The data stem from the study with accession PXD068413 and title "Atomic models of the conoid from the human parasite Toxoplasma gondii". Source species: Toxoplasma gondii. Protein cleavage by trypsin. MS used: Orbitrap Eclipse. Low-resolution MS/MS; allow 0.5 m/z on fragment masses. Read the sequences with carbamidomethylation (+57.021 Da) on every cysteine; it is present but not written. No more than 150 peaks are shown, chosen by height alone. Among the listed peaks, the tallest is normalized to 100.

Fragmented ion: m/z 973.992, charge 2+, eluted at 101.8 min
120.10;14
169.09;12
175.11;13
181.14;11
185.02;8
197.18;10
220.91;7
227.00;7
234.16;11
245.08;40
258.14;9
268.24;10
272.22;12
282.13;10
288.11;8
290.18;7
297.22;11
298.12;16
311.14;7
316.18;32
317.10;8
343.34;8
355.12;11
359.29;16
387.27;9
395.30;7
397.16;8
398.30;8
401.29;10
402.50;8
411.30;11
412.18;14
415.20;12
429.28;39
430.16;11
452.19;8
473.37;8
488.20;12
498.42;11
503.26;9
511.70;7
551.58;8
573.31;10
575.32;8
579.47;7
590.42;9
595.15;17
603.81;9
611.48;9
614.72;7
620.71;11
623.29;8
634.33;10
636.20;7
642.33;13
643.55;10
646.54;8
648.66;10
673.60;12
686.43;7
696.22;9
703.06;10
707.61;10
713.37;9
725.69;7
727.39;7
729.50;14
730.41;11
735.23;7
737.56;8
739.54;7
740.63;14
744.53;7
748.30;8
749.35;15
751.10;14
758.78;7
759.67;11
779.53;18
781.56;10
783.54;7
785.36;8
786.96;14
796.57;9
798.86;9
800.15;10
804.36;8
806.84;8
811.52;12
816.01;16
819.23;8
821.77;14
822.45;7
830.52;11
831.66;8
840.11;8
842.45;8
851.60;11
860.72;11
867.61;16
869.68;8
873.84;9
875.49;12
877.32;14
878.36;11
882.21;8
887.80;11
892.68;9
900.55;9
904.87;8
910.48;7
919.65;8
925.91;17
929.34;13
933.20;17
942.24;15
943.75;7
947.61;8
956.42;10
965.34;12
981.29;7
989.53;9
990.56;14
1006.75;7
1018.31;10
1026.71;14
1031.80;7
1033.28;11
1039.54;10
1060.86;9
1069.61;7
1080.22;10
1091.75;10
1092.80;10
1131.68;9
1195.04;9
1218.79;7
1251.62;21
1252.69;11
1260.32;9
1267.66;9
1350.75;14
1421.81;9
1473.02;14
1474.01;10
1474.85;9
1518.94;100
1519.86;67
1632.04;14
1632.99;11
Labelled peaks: 175.11: y1 +R | 359.29: y3 +PS | 990.56: y8 | 1091.75: y9 +T | 1251.62: y10 +C | 1350.75: y11 +V | 1421.81: y12 +A | 1518.94: y13 +P | 1632.04: y14 +L | 900.55: y16^2 +PA | 245.08: b2 +M(+15.99)P | 316.18: b3 +A | 429.28: b4 +L | 227.00: b2-18 | 298.12: b3-18 | 411.30: b4-18 | 579.47: b6-18 | 288.11: a3 | 401.29: a4 | 498.42: a5 | 965.34: precursor-18^2 | 430.16: b4 M+1 | 1252.69: y10 M+1 | 1519.86: y13 M+1 | 1632.99: y14 M+1
Suggested sequence: M(+15.99)PALPAVCTLEEFLPSR (0.99)
Mods: oxidation on M1
Formula: C86H139N21O26S2
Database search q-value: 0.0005
From protein: MutS domain protein (MSH1, S8FZK4)
Protein positions: 1074-1090
Taxon: Toxoplasma gondii
Observed mass: 1945.969 Da